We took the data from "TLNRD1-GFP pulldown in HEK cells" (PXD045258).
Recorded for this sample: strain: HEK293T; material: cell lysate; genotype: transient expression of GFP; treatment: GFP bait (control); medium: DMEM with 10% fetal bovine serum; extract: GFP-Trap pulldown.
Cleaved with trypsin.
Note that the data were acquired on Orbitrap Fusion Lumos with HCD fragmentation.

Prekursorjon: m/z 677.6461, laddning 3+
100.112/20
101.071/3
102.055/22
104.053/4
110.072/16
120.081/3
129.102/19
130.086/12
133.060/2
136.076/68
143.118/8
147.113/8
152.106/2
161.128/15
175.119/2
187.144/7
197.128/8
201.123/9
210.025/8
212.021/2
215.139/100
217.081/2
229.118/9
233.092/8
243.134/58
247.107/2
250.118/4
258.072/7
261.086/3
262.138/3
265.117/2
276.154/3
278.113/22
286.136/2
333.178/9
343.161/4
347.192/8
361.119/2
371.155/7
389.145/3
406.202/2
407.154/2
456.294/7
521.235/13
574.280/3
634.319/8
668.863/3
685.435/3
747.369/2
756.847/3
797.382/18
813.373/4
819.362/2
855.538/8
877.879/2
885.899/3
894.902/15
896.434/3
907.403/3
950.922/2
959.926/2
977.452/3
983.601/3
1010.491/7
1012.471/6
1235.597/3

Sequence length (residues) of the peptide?
16 residues.

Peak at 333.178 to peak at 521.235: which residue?
The observed gap, 188.057, agrees with the residue mass of methionine (M) with carbamidomethylation, 188.062.

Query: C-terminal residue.
K = lysine.

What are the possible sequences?
LEYNYNSHNVYIM[+57.0215]ADK, 90%

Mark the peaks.
102.055 is E immonium; 104.053 is M immonium; 110.072 is H immonium; 129.102 is y1-H2O+; 130.086 is y1-NH3+; 136.076 is Y immonium; 147.113 is y1+; 215.139 is a2+; 243.134 is b2+; 250.118 is int(YN-CO); 262.138 is y2+; 278.113 is int(YN); 333.178 is y3+; 389.145 is int(EYN-H2O); 406.202 is b3+; 407.154 is int(EYN); 521.235 is y4+; 574.280 is y9++; 634.319 is y5+; 797.382 is y6+; 813.373 is y13++; 885.899 is y14-H2O++; 894.902 is y14++; 950.922 is y15-NH3++; 1010.491 is y8+

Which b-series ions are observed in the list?
b2 and b3.

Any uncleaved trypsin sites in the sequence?
No, none.

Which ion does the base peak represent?
You are looking at a2+ at m/z 215.139, which corresponds to the first 2 residues (LE), charge 1+, minus CO.

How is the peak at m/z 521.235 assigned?
That peak, m/z 521.235, is y4+: the last 4 residues (MADK), charge 1+.